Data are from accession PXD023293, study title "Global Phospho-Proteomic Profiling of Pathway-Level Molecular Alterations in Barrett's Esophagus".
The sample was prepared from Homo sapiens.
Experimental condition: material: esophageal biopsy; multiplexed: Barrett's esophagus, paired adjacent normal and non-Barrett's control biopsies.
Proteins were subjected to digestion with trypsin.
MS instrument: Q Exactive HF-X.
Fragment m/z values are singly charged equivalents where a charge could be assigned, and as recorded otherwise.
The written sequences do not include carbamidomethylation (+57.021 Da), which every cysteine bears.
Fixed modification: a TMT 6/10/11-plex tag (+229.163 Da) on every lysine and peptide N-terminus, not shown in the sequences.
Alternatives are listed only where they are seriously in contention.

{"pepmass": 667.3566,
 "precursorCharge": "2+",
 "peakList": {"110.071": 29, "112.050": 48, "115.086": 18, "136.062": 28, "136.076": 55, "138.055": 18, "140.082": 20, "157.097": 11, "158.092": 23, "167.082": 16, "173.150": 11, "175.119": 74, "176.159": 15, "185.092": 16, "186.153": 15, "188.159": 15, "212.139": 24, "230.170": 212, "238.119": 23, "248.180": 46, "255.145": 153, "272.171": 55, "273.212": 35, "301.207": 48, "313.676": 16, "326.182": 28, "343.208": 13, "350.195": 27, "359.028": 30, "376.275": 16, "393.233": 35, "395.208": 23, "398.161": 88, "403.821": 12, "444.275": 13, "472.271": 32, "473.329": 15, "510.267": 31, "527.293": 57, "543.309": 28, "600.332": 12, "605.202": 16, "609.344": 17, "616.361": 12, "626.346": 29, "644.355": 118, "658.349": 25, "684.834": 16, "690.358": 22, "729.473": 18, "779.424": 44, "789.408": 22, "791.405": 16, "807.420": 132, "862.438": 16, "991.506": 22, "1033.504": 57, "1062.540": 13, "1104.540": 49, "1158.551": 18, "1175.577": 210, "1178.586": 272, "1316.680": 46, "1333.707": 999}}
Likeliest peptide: AGNATYPSAPR [very high]
Mods: only the fixed ones
Error: -0.2 ppm
Explained intensity: 65%
Cleavages seen: 8 of 10
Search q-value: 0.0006
Organism: Homo sapiens
Neutral mass: 1332.699 Da
Order not shown by the fragments: G2-N3, P7-S8
Assignments: 175.119 is y1, 272.171 is y2, 343.208 is y3, 527.293 is y5, 690.358 is y6, 791.405 is y7, 862.438 is y8, 1033.504 is y10, 301.207 is b1, 472.271 is b3, 543.309 is b4, 644.355 is b5, 807.420 is b6, 991.506 is b8, 1062.540 is b9, 158.092 is y1-NH3, 255.145 is y2-NH3, 326.182 is y3-NH3, 510.267 is y5-NH3, 626.346 is b5-H2O, 789.408 is b6-H2O, 273.212 is a1, 444.275 is a3, 616.361 is a5, 779.424 is a6, 658.349 is precursor-H2O^2, 1333.707 is precursor, 136.076 is immonium Y, 230.170 is cleaved tag